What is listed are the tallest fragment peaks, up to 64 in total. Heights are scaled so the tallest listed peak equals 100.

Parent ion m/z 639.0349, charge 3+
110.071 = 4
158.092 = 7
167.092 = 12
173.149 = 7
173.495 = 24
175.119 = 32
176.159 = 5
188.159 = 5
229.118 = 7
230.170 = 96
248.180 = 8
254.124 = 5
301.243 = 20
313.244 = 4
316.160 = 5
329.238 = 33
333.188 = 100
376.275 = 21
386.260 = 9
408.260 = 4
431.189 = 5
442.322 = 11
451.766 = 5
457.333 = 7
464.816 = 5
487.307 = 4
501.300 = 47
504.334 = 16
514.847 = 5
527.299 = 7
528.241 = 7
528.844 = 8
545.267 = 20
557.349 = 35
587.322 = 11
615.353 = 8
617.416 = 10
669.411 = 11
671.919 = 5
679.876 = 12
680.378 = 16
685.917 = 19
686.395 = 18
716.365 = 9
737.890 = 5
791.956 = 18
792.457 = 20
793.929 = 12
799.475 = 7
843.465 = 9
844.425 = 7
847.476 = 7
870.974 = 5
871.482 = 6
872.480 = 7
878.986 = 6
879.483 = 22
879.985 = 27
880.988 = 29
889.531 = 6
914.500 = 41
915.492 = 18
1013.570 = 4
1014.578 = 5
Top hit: (tmt)-VIDELDVK(tmt)PDGTR
Confidence: 99%
Modified residues: a TMT 6/10/11-plex tag on the N-terminus and a TMT 6/10/11-plex tag on K8
Molecular formula: C78[13C]8H145N19[15N]2O27
Explained intensity: 65%
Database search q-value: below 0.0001
Annotation:
110.071 = 4 [?]
158.092 = 7 [y1-NH3]
167.092 = 12 [?]
173.149 = 7 [?]
173.495 = 24 [?]
175.119 = 32 [y1]
176.159 = 5 [?]
188.159 = 5 [?]
229.118 = 7 [internal-ID]
230.170 = 96 [whole tag]
248.180 = 8 [?]
254.124 = 5 [?]
301.243 = 20 [a1]
313.244 = 4 [?]
316.160 = 5 [y3-NH3]
329.238 = 33 [b1]
333.188 = 100 [y3]
376.275 = 21 [?]
386.260 = 9 [?]
408.260 = 4 [?]
431.189 = 5 [y4-NH3]
442.322 = 11 [b2]
451.766 = 5 [y6²⁺]
457.333 = 7 [internal-VK(tmt)]
464.816 = 5 [?]
487.307 = 4 [?]
501.300 = 47 [y7²⁺]
504.334 = 16 [?]
514.847 = 5 [?]
527.299 = 7 [?]
528.241 = 7 [y5-NH3]
528.844 = 8 [?]
545.267 = 20 [y5]
557.349 = 35 [b3]
587.322 = 11 [?]
615.353 = 8 [y9²⁺]
617.416 = 10 [?]
669.411 = 11 [internal-DVK(tmt)P]
671.919 = 5 [?]
679.876 = 12 [y10²⁺]
680.378 = 16 [y10²⁺+i]
685.917 = 19 [b8²⁺]
686.395 = 18 [b4]
716.365 = 9 [?]
737.890 = 5 [?]
791.956 = 18 [b10²⁺]
792.457 = 20 [b10²⁺+i]
793.929 = 12 [y12²⁺]
799.475 = 7 [b5]
843.465 = 9 [?]
844.425 = 7 [?]
847.476 = 7 [?]
870.974 = 5 [?]
871.482 = 6 [?]
872.480 = 7 [?]
878.986 = 6 [?]
879.483 = 22 [?]
879.985 = 27 [?]
880.988 = 29 [?]
889.531 = 6 [?]
914.500 = 41 [b6]
915.492 = 18 [?]
1013.570 = 4 [b7]
1014.578 = 5 [b7+i]

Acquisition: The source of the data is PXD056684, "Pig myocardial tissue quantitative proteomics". Organism: Sus scrofa domesticus. Sample details: strain: Large White; material: myocardial tissue. Proteins were subjected to digestion with trypsin. The peptide ions were fragmented by HCD; the mass spectrometer was Orbitrap Fusion.